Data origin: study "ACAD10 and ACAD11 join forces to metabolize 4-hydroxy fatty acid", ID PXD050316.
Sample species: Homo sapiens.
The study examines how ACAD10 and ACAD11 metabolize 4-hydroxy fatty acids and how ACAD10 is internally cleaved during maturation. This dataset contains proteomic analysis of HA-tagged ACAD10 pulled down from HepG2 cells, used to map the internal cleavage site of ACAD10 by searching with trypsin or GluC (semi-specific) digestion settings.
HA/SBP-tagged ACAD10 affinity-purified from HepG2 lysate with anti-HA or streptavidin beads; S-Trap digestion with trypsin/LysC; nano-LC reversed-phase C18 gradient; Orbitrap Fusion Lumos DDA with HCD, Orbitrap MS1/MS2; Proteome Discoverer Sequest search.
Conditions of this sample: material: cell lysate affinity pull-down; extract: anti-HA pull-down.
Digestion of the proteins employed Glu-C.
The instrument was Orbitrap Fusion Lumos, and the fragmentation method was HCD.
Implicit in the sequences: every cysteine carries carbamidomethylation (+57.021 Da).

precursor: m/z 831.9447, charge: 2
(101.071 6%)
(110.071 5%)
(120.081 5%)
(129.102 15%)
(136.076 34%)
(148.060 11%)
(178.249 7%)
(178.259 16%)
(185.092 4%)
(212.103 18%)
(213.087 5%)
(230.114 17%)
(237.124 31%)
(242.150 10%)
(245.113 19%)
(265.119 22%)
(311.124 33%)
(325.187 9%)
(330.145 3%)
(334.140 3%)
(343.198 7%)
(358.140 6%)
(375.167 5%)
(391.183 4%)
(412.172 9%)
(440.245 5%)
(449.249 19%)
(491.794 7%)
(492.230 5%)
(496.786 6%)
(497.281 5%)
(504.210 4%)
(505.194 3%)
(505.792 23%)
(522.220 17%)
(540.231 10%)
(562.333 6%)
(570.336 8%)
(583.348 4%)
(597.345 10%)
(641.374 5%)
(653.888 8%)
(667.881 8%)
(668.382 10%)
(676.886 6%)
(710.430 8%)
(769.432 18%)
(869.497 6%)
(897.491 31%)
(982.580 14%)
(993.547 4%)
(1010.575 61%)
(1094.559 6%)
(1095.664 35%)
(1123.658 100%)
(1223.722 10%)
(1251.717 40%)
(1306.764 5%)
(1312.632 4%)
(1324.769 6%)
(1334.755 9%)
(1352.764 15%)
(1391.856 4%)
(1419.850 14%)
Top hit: GATLARAQQLIQTYE
Posterior probability: 99%
Formula: C72H119N21O24
Calculated monoisotopic mass: 1661.8737 Da
Precursor error: +0.7 ppm
Intensity explained: 79%
Bonds covered: 11 of 14
From protein: 1-phosphatidylinositol 4,5-bisphosphate phosphodiesterase delta-3 (PLCD3, Q8N3E9)
Organism: Homo sapiens
Residues whose order the peaks leave open: G1-T3, A5-R6
Annotation: 101.071 a2, 136.076 imm. Y, 148.060 y1, 212.103 b3-18, 230.114 b3, 237.124 internal-TY-28, 242.150 internal-QL, 265.119 internal-TY, 311.124 y2, 325.187 b4-18, 343.198 b4, 412.172 y3, 440.245 b9-18^2, 449.249 b9^2, 496.786 b10-18^2, 497.281 b10-17^2, 505.792 b10^2, 522.220 y4-18, 540.231 y4, 562.333 b11^2, 570.336 b6, 641.374 b7, 667.881 b13-18^2, 668.382 b13-18^2 M+1, 676.886 b13^2, 769.432 b8, 869.497 a9, 897.491 b9, 982.580 a10, 993.547 b10-17, 1010.575 b10, 1095.664 a11, 1123.658 b11, 1223.722 a12, 1251.717 b12, 1324.769 a13, 1334.755 b13-18, 1352.764 b13